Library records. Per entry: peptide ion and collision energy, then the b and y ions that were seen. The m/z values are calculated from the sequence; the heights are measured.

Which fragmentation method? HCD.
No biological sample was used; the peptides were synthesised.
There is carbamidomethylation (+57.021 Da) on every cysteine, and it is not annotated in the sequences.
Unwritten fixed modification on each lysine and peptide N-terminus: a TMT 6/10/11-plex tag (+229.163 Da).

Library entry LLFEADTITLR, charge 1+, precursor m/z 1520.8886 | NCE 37
175.119,21 (y1)
288.203,6 (y2)
343.254,34 (b1)
389.251,4 (y3)
456.338,39 (b2)
502.335,8 (y4)
603.382,100 (y5)
718.409,6 (y6)
732.449,40 (b4)
789.446,21 (y7)
803.486,20 (b5)
918.513,77 (b6)
1019.561,43 (b7)
1132.645,19 (b8)
1178.642,5 (y10)
1233.693,16 (b9)
1346.777,6 (b10)

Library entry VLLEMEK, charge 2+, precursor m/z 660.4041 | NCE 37
329.239,100 (b1)
376.276,62 (y1)
442.323,80 (b2)
505.318,29 (y2)
555.407,42 (b3)
636.359,44 (y3)
684.449,62 (b4)
765.401,56 (y4)
815.490,22 (b5)
878.485,54 (y5)
944.532,26 (b6)
991.570,71 (y6)

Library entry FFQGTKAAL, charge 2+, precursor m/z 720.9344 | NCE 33
377.239,57 (b1)
524.307,23 (b2)
532.819,2 (y8(2+))
584.350,44 (b6(2+))
619.869,69 (b7(2+))
631.434,11 (y4)
652.366,27 (b3)
655.387,100 (b8(2+))
709.387,8 (b4)
732.482,9 (y5)
789.503,33 (y6)
810.435,5 (b5)
917.562,21 (y7)
1064.630,40 (y8)

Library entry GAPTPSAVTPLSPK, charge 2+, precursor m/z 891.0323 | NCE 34
287.192,18 (b1)
358.229,62 (b2)
376.276,14 (y1)
455.282,5 (b3)
473.328,100 (y2)
556.329,37 (b4)
560.361,35 (y3)
613.371,4 (y10(2+))
673.445,2 (y4)
712.422,4 (y12(2+))
740.414,8 (b6)
770.497,56 (y5)
811.451,18 (b7)
871.545,21 (y6)
910.520,20 (b8)
970.613,4 (y7)
1011.567,21 (b9)
1041.651,3 (y8)
1221.704,5 (b11)
1225.735,8 (y10)
1308.736,6 (b12)
1423.836,4 (y12)